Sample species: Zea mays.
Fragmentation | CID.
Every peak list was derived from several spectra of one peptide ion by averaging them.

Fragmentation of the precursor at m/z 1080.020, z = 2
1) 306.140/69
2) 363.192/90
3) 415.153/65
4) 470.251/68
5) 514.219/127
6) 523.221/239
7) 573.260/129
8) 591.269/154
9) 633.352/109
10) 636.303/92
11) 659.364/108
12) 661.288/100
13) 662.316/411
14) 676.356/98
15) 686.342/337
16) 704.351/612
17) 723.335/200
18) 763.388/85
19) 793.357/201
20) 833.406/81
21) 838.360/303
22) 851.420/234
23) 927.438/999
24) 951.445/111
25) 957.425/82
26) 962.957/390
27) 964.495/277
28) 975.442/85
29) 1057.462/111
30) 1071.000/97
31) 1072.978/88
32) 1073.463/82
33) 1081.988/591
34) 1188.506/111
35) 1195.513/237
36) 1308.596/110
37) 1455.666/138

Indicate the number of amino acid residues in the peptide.
19 residues in total.

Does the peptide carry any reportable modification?
Yes. On the peptide: carbamidomethylation on C16.

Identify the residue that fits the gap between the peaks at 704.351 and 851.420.
Taking the difference yields 147.069, in agreement with phenylalanine (F), residue mass 147.068.

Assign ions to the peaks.
m/z 363.192: y3
m/z 523.221: y4
m/z 636.303: y5
m/z 723.335: y6
m/z 838.360: y7
m/z 951.445: y8
m/z 1195.513: y10
m/z 1308.596: y11
m/z 1455.666: y12
m/z 927.438: y16++
m/z 962.957: y17++
m/z 306.140: b3
m/z 591.269: b6
m/z 704.351: b7
m/z 851.420: b8
m/z 964.495: b9
m/z 573.260: b6-H2O
m/z 686.342: b7-H2O
m/z 833.406: b8-H2O
m/z 676.356: a7
m/z 1071.000: p-H2O++
m/z 659.364: internal PSTIFI

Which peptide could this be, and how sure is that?
AYAPSTIFIDEIDSLC(cam)TSR
Probability correct: 0.99

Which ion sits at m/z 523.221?
Ion: y4. m/z: 523.221. Corresponds to the last 4 residues (CTSR), charge 1+.